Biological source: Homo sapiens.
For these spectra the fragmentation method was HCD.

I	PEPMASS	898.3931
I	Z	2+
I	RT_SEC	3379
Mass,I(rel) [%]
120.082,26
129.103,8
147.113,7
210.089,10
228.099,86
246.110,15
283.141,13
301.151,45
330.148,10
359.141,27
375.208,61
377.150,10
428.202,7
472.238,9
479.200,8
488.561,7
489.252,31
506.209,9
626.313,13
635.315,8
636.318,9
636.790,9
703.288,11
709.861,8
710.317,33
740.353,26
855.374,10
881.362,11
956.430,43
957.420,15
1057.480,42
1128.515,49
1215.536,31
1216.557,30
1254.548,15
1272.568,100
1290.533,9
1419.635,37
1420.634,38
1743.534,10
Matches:
1. GTSMFGSATTDNHNPMK	0.99
Formula: C73H114N22O27S2
Bond coverage: 13 of 16
Order not fixed by the main ion series: G1-S3, P15-M16
Peak labels:
- 147.11: y1
- 375.21: y3
- 489.25: y4
- 626.31: y5
- 740.35: y6
- 855.37: y7
- 956.43: y8
- 1057.48: y9
- 1128.52: y10
- 1215.54: y11
- 1272.57: y12
- 636.79: y12++
- 1419.64: y13
- 710.32: y13++
- 246.11: b3
- 377.15: b4
- 129.10: y1-H2O
- 1254.55: y12-H2O
- 228.10: b3-H2O
- 359.14: b4-H2O
- 506.21: b5-H2O
- 120.08: immonium F
- 1420.63: y13 13C